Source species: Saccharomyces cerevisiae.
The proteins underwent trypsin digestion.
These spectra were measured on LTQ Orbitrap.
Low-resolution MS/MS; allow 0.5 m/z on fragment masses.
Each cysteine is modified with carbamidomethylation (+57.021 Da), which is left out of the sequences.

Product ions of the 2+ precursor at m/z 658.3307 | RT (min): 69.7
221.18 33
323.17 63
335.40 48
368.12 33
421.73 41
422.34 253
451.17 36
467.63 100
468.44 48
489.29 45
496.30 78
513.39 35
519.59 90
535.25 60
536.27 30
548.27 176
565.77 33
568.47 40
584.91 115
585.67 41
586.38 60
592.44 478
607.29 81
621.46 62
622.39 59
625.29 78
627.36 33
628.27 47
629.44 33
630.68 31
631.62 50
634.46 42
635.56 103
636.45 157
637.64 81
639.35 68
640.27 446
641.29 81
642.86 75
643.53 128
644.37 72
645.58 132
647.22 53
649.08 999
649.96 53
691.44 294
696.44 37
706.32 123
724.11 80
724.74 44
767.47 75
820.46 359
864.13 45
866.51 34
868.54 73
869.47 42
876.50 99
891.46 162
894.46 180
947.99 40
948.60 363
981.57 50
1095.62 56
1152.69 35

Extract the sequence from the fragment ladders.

The precursor has m/z 658.3307 and charge 2+, which gives a neutral mass of 1314.647 Da.

y ladder (C-terminus first), start = water + proton (19.018):
y 335.40: +316.38 = perhaps C(+57.02) + R (order unknown)
y 422.34: +86.94 = S
y 535.25: +112.91 = L/I
y 592.44: +57.19 = G
y 691.44: +99.00 = V
y 820.46: +129.02 = E
y 891.46: +71.00 = A
y 948.60: +57.14 = G
y 1095.62: +147.02 = F
y 1152.69: +57.07 = G
Last y ion to MH+: 162.96 = Y

For the b series, read from the N-terminus and start from a proton (1.007):
b2 221.18: +220.17 = perhaps G + Y (order unknown)
b3 368.12: +146.94 = F
b 496.30: +128.18 = perhaps K/Q, or A + G (order unknown)
b 625.29: +128.99 = E
b 894.46: +269.17 = perhaps L/I + R (order unknown)
b 981.57: +87.11 = S
From the end of the b ladder to the whole peptide (MH+, less water): 316.07 = perhaps C(+57.02) + R (order unknown)

Sequence with mass gaps: YGFGAEVGLS[316.38]. L is written for L/I.

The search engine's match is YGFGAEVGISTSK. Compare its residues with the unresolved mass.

316.38 = TSK (calculated 316.175)
Peptide mass: 1314.646 Da (calculated).

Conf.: 99%
Interpreted peaks: {"221.18": "b2", "335.40": "y3", "368.12": "b3", "422.34": "y4", "496.30": "b5", "535.25": "y5", "548.27": "y11^2", "592.44": "y6", "607.29": "b6-18", "625.29": "b6", "649.08": "precursor-18^2", "691.44": "y7", "706.32": "b7-18", "820.46": "y8", "866.51": "a9", "876.50": "b9-18", "891.46": "y9", "894.46": "b9", "948.60": "y10", "981.57": "b10", "1095.62": "y11", "1152.69": "y12"}